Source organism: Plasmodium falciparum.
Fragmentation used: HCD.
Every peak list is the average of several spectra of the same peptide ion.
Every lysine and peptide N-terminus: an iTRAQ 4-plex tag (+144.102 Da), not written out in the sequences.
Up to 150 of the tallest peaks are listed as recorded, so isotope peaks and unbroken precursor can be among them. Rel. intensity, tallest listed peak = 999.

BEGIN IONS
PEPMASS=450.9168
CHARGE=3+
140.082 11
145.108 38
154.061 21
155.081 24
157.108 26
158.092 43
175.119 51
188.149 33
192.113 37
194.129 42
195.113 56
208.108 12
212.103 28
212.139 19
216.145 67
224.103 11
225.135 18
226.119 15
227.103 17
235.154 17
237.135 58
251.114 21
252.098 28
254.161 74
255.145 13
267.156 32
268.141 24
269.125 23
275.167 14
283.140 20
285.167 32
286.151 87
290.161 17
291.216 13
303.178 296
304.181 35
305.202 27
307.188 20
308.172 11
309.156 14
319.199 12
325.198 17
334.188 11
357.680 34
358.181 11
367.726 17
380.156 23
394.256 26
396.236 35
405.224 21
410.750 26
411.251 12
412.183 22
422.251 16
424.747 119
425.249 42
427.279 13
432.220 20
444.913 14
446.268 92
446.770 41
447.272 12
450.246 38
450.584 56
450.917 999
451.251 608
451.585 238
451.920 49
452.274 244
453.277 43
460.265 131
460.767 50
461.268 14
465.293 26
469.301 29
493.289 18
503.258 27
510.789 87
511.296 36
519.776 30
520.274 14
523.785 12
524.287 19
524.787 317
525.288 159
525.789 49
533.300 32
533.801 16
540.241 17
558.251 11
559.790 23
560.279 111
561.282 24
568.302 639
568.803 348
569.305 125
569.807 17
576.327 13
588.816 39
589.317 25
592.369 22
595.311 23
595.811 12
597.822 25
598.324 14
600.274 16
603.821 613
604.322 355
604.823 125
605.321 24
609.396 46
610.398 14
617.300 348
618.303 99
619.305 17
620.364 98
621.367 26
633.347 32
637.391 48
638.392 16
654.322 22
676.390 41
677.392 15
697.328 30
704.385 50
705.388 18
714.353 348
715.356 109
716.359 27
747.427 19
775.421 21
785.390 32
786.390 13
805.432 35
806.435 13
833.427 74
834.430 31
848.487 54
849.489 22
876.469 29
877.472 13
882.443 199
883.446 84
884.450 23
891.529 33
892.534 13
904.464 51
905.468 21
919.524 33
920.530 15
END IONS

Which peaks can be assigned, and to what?
ion	m/z
y1 +R	175.119
y2 +Q	303.178
y3 +E	432.220
y4 +A	503.258
y5 +G	560.279
y6 +G	617.300
y6++	309.156
y7 +P	714.353
y7++	357.680
y8 +A	785.390
y9 +P	882.443
y10++ +R	519.776
y11++ +P	568.302
b1 +A	216.145
b3 +PR	469.301
b3++	235.154
b5 +PA	637.391
b5++	319.199
b6++ +P	367.726
b7++ +G	396.236
b8 +G	848.487
b8++	424.747
b9 +A	919.524
b9++	460.265
b10++ +E	524.787
b11++ +Q	588.816
y1-H2O	157.108
y1-NH3	158.092
y2-H2O	285.167
y2-NH3	286.151
y6-NH3	600.274
y7-NH3	697.328
y11-NH3++	559.790
b4-NH3++	275.167
b5-NH3	620.364
a1	188.149
a5	609.396
a9	891.529
parent-H2O+++	444.913
parent+++	450.917
int(PG)	155.081
int(PGG)	212.103
int(APG)	226.119
int(PR)	254.161
int(APGG)	283.140
int(RPA)	325.198
int(PGGAE)	412.183
int(PRPA)	422.251
int(PGGAEQ)	540.241
int(PRPAPG)	576.327
intact tag	145.108
y2 isotope	304.181
y7++ isotope	358.181
b8++ isotope	425.249
parent+++ isotope	451.251
parent+++ 2nd isotope	451.585
parent+++ 3rd isotope	451.920
b9++ isotope	460.767
b9++ 2nd isotope	461.268
y10++ isotope	520.274
b10++ isotope	525.288
b10++ 2nd isotope	525.789
y5 isotope	561.282
y11++ isotope	568.803
y11++ 2nd isotope	569.305
y11++ 3rd isotope	569.807
b11++ isotope	589.317
a5 isotope	610.398
y6 isotope	618.303
y6 2nd isotope	619.305
b5-NH3 isotope	621.367
b5 isotope	638.392
y7 isotope	715.356
y7 2nd isotope	716.359
y8 isotope	786.390
b8 isotope	849.489
y9 isotope	883.446
y9 2nd isotope	884.450
a9 isotope	892.534
b9 isotope	920.530

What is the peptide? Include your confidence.
1) APRPAPGGAEQR (confidence 99%)

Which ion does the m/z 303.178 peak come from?
The ion observed at m/z 303.178 is y2. It represents the last 2 residues (QR), charge 1+.

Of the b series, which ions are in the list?
b1, b3, b5, b6, b7, b8, b9, b10 and b11.